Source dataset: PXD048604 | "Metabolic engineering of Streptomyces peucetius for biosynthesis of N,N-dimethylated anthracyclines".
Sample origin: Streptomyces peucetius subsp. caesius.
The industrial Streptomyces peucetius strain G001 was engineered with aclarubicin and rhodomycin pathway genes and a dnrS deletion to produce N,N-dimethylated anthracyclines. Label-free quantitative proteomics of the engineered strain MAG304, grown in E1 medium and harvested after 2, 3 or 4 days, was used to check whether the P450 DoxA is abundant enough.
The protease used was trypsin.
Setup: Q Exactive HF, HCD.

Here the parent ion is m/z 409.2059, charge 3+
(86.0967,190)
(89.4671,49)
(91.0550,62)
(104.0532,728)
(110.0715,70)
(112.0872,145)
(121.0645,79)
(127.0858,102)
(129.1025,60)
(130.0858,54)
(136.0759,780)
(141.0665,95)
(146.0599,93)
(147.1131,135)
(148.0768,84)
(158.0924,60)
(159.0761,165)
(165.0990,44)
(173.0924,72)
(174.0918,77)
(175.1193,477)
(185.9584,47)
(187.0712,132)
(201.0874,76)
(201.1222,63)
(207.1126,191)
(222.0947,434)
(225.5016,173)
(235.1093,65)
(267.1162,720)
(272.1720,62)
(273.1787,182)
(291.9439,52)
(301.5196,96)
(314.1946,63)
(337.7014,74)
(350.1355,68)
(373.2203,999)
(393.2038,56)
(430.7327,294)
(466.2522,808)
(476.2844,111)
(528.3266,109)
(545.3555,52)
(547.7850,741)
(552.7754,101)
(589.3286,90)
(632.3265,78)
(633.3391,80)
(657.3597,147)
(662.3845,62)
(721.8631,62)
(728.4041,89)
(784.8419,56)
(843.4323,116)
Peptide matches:
1. MYADAETIRR (0.99)
Mass error: +3.1 ppm
Share of listed intensity explained: 73%
Neutral mass: 1224.596 Da
Fragment matches: {"175.1193": "y1", "545.3555": "y4", "273.1787": "y4^2", "337.7014": "y5^2", "373.2203": "y6^2", "430.7327": "y7^2", "466.2522": "y8^2", "547.7850": "y9^2", "158.0924": "y1-NH3", "314.1946": "y2-NH3", "528.3266": "y4-NH3", "728.4041": "y6-NH3", "843.4323": "y7-NH3", "267.1162": "a2", "159.0761": "int(AD-CO)", "173.0924": "int(AE-CO)", "187.0712": "int(AD)", "201.0874": "int(AE)", "207.1126": "int(YA-CO)", "235.1093": "int(YA)", "350.1355": "int(YAD)", "86.0967": "immonium L/I", "104.0532": "immonium M", "112.0872": "immonium R-NH3", "136.0759": "immonium Y"}